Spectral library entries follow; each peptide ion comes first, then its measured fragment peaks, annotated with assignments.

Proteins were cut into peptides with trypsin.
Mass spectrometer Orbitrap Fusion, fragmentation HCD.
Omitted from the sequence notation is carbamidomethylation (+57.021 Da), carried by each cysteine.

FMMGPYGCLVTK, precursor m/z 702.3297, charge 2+
```text
	123.368:4
	129.102:17 [y1-H2O]
	130.086:10 [y1-NH3]
	136.076:20 [imm(Y)]
	136.774:4
	145.050:5
	147.113:17 [y1]
	148.243:3
	152.056:6
	155.082:6
	156.077:4
	158.382:3
	161.092:16
	165.055:4
	169.134:21
	171.328:4
	173.128:15
	173.462:58
	173.477:4
	175.119:7
	185.128:4
	185.165:20
	185.324:4
	197.128:23
	199.180:10
	201.123:28
	201.542:4
	203.118:73
	207.113:6
	211.668:4
	213.159:17
	214.155:8
	215.139:7
	216.368:5
	227.175:10
	229.118:6
	230.149:5 [y2-H2O]
	233.128:9
	240.133:5
	243.134:7
	243.877:6
	244.093:5
	248.160:23 [y2]
	249.161:7
	251.066:5
	251.121:100 [a2]
	253.116:7
	255.099:5
	259.573:5
	262.089:5
	268.165:13
	272.124:17
	279.116:48 [b2]
	286.123:6 [internal-MGP]
	286.139:10
	297.156:9
	308.089:14
	314.208:21 [internal-LVT]
	357.213:18
	365.105:15
	399.224:6
	410.238:7
	458.768:6
	469.245:23 [y8^2]
	548.637:5
	564.256:5
	565.308:6
	591.258:7 [internal-PYGCL]
	661.740:5
	662.334:6
	677.365:20 [y6]
	678.449:5
	690.329:5 [internal-PYGCLV]
	691.347:6
	752.389:6
	790.421:9
	809.379:19
	840.428:13 [y7]
	908.446:20
	915.478:6
	916.484:10
	937.481:33 [y8]
	994.503:58 [y9]
	1021.530:9
	1094.564:9
	1125.542:38 [y10]
```
Reliability: secure, 99%

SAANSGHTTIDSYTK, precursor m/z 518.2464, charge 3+
```text
	130.086:13 [y1-NH3]
	131.081:100 [a2]
	136.076:30 [imm(Y)]
	141.066:3 [b2-H2O]
	143.081:3 [internal-AA]
	143.118:3
	147.113:22 [y1]
	149.045:21
	159.076:47 [b2]
	162.086:3
	167.055:6
	169.061:4
	169.133:5
	173.128:8
	175.119:7
	185.092:6
	186.087:7 [internal-AN]
	187.107:6
	187.144:11 [internal-TI-CO]
	193.097:4
	195.087:4 [internal-GH]
	197.128:3 [internal-TI-H2O]
	201.123:6
	204.134:5
	215.139:5 [internal-TI]
	221.084:6
	223.063:4
	223.107:3 [internal-SY-CO]
	230.113:6 [b3]
	230.150:5 [y2-H2O]
	239.095:3
	239.114:3 [internal-HT]
	244.165:5
	246.156:4
	248.160:22 [y2]
	249.160:8
	251.102:3 [internal-SY]
	281.051:43
	282.120:3 [internal-SGH]
	288.203:3
	291.166:4
	299.061:60
	341.018:5
	344.976:11
	359.028:8
	379.706:3
	396.162:3 [internal-NSGH]
	411.224:4 [y3]
	415.036:28
	439.204:6
	466.240:4
	466.742:7
	467.199:9
	467.243:12
	467.745:20
	469.752:6
	498.255:20 [y4]
	516.281:4
	524.258:6 [y9-H2O^2]
	533.262:4 [y9^2]
	561.773:4 [y10^2]
	568.247:4
	580.248:3
	596.282:4 [y11-H2O^2]
	605.290:10 [y11^2]
	613.281:9 [y5]
	624.281:4
	625.284:4
	646.301:3
	653.303:4 [y12-H2O^2]
	653.802:6 [y12-NH3^2]
	655.809:4
	662.311:12 [y12^2]
	664.316:9
	680.321:5
	682.328:4
	688.824:7 [y13-H2O^2]
	689.323:8 [y13-H2O^2+i]
	690.829:8
	697.829:32 [y13^2]
	699.835:25
	724.328:4
	726.362:5 [y6]
	733.346:4 [y14^2]
	735.354:4
	759.400:3
	762.340:6
	823.395:5
	827.411:10 [y7]
	831.424:3
	836.418:7
	897.402:5
	900.412:3
	901.411:4
	907.427:3
	928.458:17 [y8]
	931.467:4
	932.472:7
	1065.516:3 [y9]
	1122.536:3 [y10]
```
Reliability: secure, 99%

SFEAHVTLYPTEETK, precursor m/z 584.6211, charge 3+
```text
	143.081:7
	143.118:7
	147.112:22 [y1]
	157.133:22
	159.076:7
	169.097:11
	171.112:18
	173.128:12
	173.459:10
	175.119:16
	178.086:7
	185.128:11
	185.164:9
	187.144:11
	191.117:16
	197.128:10
	199.107:13
	200.139:13
	201.123:15
	207.112:65 [a2]
	214.118:11
	215.139:12
	219.112:7
	219.149:23
	223.107:35
	228.134:12
	233.131:11
	234.123:18
	235.107:12 [b2]
	242.149:10
	243.133:7
	247.144:9
	248.160:18 [y2]
	249.160:13
	251.102:20
	251.185:8
	253.129:20
	262.118:34
	282.181:7
	300.160:15
	303.202:19
	331.140:15
	338.146:12 [internal-EAH]
	347.135:7
	349.150:8
	352.676:42 [y6^2]
	355.184:11
	359.192:7 [y3-H2O]
	365.146:17
	401.214:12
	402.177:14
	418.230:10
	437.213:7 [internal-EAHV]
	450.235:7
	457.193:12 [internal-PTEE]
	478.230:8
	504.285:10
	506.245:10 [y4]
	514.296:10
	538.261:10
	558.240:7 [internal-PTEET]
	572.246:13 [b5]
	581.294:37
	593.340:12
	599.314:61
	604.331:14
	605.334:14
	607.292:24 [y5]
	609.298:9
	667.305:10
	671.315:16 [b6]
	686.336:12 [y6-H2O]
	694.376:53
	704.346:100 [y6]
	708.359:16
	709.362:23
	746.410:7
	754.351:22 [b7-H2O]
	770.356:15
	772.362:37 [b7]
	795.363:12
	796.378:8
	807.460:22
	811.383:11
	814.474:10
	859.483:8
	867.427:38 [b8-H2O]
	885.445:32 [b8]
	904.473:9
	921.503:44
	926.402:31
	933.419:27
	937.433:11
	946.425:18
	981.487:17
	991.509:10
	1008.534:40
	1045.567:13
	1048.509:10 [b9]
	1081.539:9 [y9]
```
Reliability: secure, 99%